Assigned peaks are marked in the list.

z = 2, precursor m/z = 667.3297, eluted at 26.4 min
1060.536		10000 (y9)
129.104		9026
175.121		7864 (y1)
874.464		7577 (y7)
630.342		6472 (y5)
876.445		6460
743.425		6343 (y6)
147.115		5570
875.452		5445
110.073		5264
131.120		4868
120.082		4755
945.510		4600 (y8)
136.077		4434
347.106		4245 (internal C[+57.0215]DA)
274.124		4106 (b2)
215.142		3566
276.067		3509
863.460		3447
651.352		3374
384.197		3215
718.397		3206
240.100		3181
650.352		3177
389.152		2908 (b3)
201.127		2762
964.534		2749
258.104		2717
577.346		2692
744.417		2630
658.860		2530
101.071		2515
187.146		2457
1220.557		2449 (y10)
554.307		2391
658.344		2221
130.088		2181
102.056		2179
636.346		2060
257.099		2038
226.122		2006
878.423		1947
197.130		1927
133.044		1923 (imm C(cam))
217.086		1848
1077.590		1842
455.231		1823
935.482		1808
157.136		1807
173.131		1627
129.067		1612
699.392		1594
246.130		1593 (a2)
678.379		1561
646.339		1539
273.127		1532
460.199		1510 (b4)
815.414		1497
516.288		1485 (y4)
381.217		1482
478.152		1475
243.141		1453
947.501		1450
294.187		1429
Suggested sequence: IC[+57.0215]DAMINNNLR 0.99
Modified residues: carbamidomethylation on C2 | Formula: C53H92N18O18S2 | Precursor mass error: +12.7 ppm | Bonds covered: 8 of 10 | Protein match: 5'-nucleotidase (NT5E, P21589) | Residues: 364-374 | Measured neutral mass: 1332.645 Da | Stretches of unproven order: N8-L10

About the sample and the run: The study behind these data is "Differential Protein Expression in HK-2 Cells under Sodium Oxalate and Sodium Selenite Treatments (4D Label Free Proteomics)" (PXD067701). The biological material was derived from Homo sapiens. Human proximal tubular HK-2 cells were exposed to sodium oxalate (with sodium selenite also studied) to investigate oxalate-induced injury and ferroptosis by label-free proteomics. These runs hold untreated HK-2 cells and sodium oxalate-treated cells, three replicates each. Sample details: strain: HK-2; material: cells. Digestion: trypsin. Measured on Q Exactive (HCD).